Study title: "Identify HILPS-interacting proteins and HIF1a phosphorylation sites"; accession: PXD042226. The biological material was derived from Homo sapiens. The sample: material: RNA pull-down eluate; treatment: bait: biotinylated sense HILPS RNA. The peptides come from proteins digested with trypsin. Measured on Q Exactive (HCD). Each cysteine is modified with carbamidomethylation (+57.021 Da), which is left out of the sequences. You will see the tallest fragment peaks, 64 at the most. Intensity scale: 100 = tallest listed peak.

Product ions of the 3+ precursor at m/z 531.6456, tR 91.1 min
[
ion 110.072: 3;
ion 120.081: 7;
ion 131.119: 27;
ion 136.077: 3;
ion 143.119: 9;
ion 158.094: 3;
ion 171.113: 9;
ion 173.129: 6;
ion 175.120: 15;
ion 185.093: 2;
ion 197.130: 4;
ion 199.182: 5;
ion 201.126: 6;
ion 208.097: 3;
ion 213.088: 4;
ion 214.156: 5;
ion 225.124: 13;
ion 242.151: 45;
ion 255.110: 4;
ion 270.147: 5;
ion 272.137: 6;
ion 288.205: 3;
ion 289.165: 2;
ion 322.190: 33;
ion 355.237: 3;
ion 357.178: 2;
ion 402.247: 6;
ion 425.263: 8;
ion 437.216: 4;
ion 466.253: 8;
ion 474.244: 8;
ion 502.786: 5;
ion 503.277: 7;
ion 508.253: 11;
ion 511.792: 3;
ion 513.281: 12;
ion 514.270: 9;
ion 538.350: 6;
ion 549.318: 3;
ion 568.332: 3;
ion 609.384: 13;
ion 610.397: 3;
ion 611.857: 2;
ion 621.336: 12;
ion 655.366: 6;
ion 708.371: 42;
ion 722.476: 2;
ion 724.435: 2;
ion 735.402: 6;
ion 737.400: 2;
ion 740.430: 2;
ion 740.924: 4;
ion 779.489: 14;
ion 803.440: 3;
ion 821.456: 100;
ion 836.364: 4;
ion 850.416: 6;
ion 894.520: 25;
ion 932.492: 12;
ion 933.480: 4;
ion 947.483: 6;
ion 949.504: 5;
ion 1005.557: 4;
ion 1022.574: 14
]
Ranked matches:
  LGISSLQDGLALHIR, firm
Elemental formula: C70H121N21O21
Matched intensity: 39%
Protein match: Acetyl-CoA carboxylase 1 (ACACA, Q13085)
Position in protein: 62-76
Precursor neutral mass: 1591.915 Da
Residues the ladder does not order: none
Peaks accounted for: 110.07: H immonium, 143.12: a2, 158.09: y1-17, 171.11: b2, 175.12: y1, 242.15: GLA internal, 288.21: y2, 322.19: ALH internal, 355.24: GLAL internal, 357.18: LQD internal, 425.26: y3, 502.79: y9-18^2, 503.28: y9-17^2, 511.79: y9^2, 538.35: y4, 568.33: y10^2, 609.38: y5, 611.86: y11^2, 655.37: y12^2, 722.48: y6, 740.43: y14^2, 779.49: y7, 894.52: y8, 1005.56: y9-17, 1022.57: y9